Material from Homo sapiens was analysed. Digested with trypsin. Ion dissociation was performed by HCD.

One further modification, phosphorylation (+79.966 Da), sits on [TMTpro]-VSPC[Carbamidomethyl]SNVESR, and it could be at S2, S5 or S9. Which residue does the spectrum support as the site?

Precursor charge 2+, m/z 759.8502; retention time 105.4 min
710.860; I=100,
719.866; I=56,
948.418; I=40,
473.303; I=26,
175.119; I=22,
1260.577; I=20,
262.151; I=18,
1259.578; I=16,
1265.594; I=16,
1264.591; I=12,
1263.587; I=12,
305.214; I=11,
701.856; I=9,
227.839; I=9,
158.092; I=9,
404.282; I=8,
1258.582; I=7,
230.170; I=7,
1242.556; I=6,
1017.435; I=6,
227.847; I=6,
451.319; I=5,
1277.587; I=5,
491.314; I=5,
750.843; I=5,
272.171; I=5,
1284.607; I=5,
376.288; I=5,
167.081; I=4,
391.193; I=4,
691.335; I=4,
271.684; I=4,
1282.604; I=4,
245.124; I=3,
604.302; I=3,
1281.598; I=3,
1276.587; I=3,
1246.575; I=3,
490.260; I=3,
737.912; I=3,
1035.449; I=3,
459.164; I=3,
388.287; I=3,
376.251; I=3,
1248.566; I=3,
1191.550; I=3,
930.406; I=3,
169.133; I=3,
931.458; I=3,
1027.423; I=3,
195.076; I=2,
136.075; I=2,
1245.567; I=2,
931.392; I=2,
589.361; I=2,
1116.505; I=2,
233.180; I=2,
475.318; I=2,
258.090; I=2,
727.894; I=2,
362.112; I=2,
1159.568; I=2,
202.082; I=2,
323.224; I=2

A modification at S2 accounts for y6 at 691.335 and y8 at 948.418, whereas one at S5 does not. On the basis of y2 at 262.151, y3 at 391.193 and y8 at 948.418, the site that fits is S2, not S9. [TMTpro]-VS[Phospho]PC[Carbamidomethyl]SNVESR, modified at S2.

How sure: high
Fragment ions: y1-NH3 at 158.092, y1 at 175.119, internal SN at 202.082, y2-NH3 at 245.124, internal PC[Carbamidomethyl] at 258.090, y2 at 262.151, tag ion at 305.214, internal C[Carbamidomethyl]SN at 362.112, a1 at 376.288, y3 at 391.193, b1 at 404.282, internal PC[Carbamidomethyl]SN at 459.164, b2-H3PO4 at 473.303, y4 at 490.260, y5 at 604.302, y6 at 691.335, precursor-H3PO4++ at 710.860, precursor-H2O++ at 750.843, y8-H2O at 930.406, y8-NH3 at 931.392, b6-H3PO4 at 931.458, y8 at 948.418, y9-H3PO4 at 1017.435, b8-H3PO4 at 1159.568